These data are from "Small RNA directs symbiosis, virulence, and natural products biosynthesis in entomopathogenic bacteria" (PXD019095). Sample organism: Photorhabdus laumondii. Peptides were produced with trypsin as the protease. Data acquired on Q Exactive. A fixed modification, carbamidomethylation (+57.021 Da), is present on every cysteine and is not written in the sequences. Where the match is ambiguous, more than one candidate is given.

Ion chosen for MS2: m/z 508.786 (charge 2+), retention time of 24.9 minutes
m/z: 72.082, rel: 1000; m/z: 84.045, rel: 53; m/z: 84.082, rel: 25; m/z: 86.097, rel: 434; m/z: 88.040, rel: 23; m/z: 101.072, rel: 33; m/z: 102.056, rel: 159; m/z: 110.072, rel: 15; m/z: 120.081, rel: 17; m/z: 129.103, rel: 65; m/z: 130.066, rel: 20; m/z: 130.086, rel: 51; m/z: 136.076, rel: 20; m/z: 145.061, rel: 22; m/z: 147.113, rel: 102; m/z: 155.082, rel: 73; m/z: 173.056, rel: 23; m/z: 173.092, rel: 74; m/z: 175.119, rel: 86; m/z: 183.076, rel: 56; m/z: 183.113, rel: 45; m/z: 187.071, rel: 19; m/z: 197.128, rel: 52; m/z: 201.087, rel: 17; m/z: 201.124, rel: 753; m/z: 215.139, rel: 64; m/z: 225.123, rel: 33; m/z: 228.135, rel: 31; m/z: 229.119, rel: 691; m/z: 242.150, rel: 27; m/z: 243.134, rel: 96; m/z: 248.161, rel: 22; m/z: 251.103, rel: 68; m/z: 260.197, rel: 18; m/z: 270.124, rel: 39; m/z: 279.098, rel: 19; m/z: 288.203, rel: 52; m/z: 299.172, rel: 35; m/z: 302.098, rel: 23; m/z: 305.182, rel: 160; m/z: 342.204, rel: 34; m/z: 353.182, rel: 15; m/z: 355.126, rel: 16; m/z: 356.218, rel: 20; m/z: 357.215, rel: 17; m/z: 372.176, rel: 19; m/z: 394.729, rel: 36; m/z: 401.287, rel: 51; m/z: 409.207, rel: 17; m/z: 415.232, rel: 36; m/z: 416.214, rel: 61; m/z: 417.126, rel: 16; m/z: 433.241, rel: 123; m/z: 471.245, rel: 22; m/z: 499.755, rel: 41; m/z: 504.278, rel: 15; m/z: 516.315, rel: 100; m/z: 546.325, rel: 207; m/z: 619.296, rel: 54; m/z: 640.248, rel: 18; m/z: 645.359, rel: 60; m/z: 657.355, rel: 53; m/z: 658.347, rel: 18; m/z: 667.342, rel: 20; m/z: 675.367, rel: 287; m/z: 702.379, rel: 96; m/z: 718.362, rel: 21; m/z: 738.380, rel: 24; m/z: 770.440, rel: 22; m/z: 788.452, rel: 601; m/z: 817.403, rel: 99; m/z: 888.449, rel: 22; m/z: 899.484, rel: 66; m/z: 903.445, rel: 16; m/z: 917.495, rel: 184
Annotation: 72.08 immonium V; 201.12 a2; 229.12 b2; 788.45 y7; 86.10 immonium L/I; 675.37 y6; 546.33 y5; 917.50 y8; 305.18 y3; 102.06 immonium E; 433.24 y4; 147.11 y1; 243.13 internal-EI; 899.48 y8-H2O; 129.10 y1-H2O; 215.14 internal-EI-CO; 416.21 y4-NH3; 657.36 y6-H2O; 84.05 immonium E-H2O; 130.09 y1-NH3; 415.23 y4-H2O; 394.73 y7++; 299.17 internal-IQG; 342.20 b3; 225.12 internal-EI-H2O; 101.07 immonium Q; 242.15 internal-IQ; 84.08 immonium K-NH3; 770.44 y7-H2O; 471.25 b4; 248.16 y2; 356.22 internal-IEI; 372.18 internal-EIE; 658.35 y6-NH3
Putative peptide: VEIEIQGTK
Confidence: secure, 99%
Modifications: none
Molecular formula: C44H77N11O16
Theoretical neutral mass: 1015.5550 Da
Share of listed intensity explained: 79%
Cleavages seen: 8 of 8
Source protein: Outer membrane protein A (ompA, A0A6L9JDQ2)
Taxon: Photorhabdus laumondii
Observed mass: 1015.557 Da
Stretches of unproven order: none